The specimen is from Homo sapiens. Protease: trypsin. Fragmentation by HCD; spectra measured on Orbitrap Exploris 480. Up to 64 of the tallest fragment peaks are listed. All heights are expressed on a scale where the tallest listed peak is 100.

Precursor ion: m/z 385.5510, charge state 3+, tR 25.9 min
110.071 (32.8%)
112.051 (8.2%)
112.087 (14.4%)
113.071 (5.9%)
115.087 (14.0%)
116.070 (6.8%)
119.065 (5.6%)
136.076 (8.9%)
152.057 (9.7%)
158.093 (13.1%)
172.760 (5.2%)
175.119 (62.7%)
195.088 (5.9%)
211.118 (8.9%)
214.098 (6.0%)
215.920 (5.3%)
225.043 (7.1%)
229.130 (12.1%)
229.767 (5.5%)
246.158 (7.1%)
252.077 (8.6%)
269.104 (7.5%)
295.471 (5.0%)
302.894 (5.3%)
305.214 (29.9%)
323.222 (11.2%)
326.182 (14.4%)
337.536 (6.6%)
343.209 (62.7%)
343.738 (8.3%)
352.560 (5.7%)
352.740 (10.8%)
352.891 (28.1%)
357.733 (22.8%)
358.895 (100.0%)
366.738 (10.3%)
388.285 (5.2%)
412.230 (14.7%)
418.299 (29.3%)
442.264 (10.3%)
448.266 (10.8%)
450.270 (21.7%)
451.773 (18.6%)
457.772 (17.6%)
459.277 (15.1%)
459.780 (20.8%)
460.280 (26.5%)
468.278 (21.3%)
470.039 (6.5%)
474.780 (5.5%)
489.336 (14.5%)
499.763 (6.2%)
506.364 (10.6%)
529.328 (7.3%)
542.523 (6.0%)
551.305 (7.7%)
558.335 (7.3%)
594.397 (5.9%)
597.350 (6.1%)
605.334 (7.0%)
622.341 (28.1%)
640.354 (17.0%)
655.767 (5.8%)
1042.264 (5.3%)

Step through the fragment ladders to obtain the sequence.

The uncharged mass of the precursor at m/z 385.5510 (3+) is 1153.631 Da.

y series, read from the C-terminus, starting from water plus a proton (19.018):
y1 175.119: +156.101 = R
y2 246.158: +71.039 = A
y3 343.209: +97.051 = P
From: last y ion; to: whole peptide (MH+); difference: 811.43 = an unread stretch

Starting from a proton (1.007), the b series reads from the N-terminus:
b1 418.299: +417.292 = L/I with the terminal +304.21
b2 489.336: +71.037 = A

Given the precursor mass, the b ion at 489.336 and the y ion at 343.209 break bonds that are 323.10 apart: a gap that fits C(+57.02) + Y (order open)

The steps fix [TMTpro]-LA<gap 323.10>PAR, where a mass stands for residues that they leave open. Mass does not tell L from I, so L stands for either.

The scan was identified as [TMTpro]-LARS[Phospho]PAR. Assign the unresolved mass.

The gap of 323.10 is RS[Phospho], calculated 323.099.
Calculated mass 1153.629 Da; observed 1153.631 Da.

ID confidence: near certain
What each peak is: immonium R-17 = 112.087, y(1)-17 = 158.093, y(1) = 175.119, y(2)-17 = 229.130, y(2) = 246.158, tag ion = 305.214, b(3)^2+ = 323.222, y(3)-17 = 326.182, y(3) = 343.209, precursor-98^3+ = 352.891, b(4)-98^2+ = 357.733, y(4)-98 = 412.230, b(1) = 418.299, b(2) = 489.336